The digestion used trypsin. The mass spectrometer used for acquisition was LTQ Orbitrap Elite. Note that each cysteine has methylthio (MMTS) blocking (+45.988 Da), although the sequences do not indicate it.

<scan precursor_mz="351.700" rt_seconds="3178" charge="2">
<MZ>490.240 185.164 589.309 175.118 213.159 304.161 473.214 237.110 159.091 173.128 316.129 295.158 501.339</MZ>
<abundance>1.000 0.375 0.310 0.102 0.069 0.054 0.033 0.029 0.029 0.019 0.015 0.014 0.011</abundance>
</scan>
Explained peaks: 175.118 = y1 +R; 490.240 = y5; 589.309 = y6 +V; 295.158 = y6^2+; 213.159 = b2 +LV; 473.214 = y5-NH3; 237.110 = y5-NH3^2+; 185.164 = a2; 316.129 = int GGSN
Leading candidate: LVGGSNR, probability 0.90
Neutral mass: 701.385 Da | Residues the ladder does not order: G3-N6